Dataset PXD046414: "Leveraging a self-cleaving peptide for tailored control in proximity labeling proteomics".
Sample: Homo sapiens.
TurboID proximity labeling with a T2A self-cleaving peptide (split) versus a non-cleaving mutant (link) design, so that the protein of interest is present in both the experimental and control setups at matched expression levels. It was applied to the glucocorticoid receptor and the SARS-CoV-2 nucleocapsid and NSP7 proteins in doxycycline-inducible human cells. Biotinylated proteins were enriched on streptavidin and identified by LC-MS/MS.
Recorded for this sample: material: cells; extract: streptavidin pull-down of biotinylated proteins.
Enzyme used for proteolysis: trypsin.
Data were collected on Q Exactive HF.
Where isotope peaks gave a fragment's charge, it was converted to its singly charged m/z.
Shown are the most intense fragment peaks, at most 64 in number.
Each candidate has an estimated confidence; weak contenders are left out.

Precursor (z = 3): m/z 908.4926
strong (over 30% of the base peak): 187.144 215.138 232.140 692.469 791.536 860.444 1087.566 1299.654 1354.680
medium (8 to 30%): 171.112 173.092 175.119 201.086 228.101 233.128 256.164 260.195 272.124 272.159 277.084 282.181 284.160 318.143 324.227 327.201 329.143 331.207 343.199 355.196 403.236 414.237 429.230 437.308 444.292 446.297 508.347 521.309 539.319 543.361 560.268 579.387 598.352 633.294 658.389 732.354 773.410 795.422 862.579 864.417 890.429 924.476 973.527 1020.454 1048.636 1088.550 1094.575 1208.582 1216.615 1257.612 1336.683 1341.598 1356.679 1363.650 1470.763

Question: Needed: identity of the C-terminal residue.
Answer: Arginine, symbol R.

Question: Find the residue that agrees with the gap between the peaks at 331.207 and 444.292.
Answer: That is a gap of 113.085, so it matches leucine or isoleucine (L/I) (residue mass 113.084).

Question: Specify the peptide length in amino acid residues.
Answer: It contains 27 residues.

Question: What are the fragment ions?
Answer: y(8) = 860.44 | y(2) = 232.14 | b(7) = 692.47 | y(12)-CH4SO = 1299.65 | b(8) = 791.54 | y(10) = 1087.57 | b(6) = 579.39 | b(5) = 508.35 | y(12) = 1363.65 | y(3) = 331.21 | y(11) = 1216.62 | y(5) = 543.36 | y(4) = 444.29 | y(6) = 658.39 | y(9) = 973.53 | EA internal = 201.09 | y(1) = 175.12 | y(7) = 773.41 | b(3) = 282.18 | EAA internal = 272.12 | VA internal = 171.11 | PIL internal = 324.23 | AGEA internal = 329.14 | M[Oxidation]E internal = 277.08 | EA-CO internal = 173.09 | PILL internal = 437.31 | b(9) = 862.58 | b(11) = 1048.64

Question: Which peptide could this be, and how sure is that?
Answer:
#1 APILLALVAGEAAGIM[Oxidation]ENISDDVIVGR - confident

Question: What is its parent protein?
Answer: Lysine-specific histone demethylase 1A (KDM1A, O60341), residues 700 to 726.

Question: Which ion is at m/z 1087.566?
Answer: The ion y(10) accounts for m/z 1087.566: the last 10 residues (NISDDVIVGR), charge 1+.